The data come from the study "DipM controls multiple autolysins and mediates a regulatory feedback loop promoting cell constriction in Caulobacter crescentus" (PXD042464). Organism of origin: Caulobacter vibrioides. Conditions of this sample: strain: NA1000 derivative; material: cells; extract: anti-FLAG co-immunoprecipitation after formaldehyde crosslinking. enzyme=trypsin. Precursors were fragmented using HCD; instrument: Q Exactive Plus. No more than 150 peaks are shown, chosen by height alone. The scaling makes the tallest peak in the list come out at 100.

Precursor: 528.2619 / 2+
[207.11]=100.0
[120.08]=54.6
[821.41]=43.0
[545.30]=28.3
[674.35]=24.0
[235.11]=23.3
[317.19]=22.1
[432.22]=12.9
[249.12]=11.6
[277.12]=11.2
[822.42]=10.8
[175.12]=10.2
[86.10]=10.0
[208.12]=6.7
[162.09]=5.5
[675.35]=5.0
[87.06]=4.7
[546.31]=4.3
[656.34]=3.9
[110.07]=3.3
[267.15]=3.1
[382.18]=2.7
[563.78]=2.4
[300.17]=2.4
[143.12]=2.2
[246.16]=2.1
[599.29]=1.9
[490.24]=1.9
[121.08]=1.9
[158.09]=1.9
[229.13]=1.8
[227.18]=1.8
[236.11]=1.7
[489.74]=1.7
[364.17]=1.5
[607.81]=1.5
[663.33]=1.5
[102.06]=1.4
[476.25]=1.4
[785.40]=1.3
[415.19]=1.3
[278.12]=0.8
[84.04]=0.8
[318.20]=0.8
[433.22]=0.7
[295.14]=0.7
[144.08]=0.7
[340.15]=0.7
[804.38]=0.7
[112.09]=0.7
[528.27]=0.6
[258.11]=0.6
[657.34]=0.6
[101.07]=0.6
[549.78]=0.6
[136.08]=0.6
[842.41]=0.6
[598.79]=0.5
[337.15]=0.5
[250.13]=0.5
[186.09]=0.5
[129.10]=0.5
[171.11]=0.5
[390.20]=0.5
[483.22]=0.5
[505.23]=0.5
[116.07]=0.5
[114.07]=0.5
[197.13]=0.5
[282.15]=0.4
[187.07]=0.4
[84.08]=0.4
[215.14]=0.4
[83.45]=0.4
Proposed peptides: {"SFFELDAAR": 0.99}
Modified residues: none; Molecular formula: C48H70N12O15; Monoisotopic mass: 1054.5084 Da; Precursor mass error: +0.8 ppm; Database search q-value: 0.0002; Termini: one end was not made by the enzyme
Ion assignments: y1 175.12, y2 246.16, y3 317.19, y4 432.22, y5 545.30, y6 674.35, y7 821.41, b2 235.11, b3 382.18, y1-17 158.09, y2-17 229.13, y3-17 300.17, y4-17 415.19, y6-18 656.34, y7-17 804.38, b3-18 364.17, a2 207.11, DA internal 187.07, FE-28 internal 249.12, DAA internal 258.11, FF-28 internal 267.15, FE internal 277.12, FF internal 295.14, FEL internal 390.20, FELD internal 505.23, immonium E-18 84.04, immonium L/I 86.10, immonium E 102.06, immonium R-17 112.09, immonium F 120.08, immonium F isotope 121.08, a2 isotope 208.12, b2 isotope 236.11, FE-28 internal isotope 250.13, FE internal isotope 278.12, y3 isotope 318.20, y4 isotope 433.22, y5 isotope 546.31, y6-18 isotope 657.34, y6 isotope 675.35, y7 isotope 822.42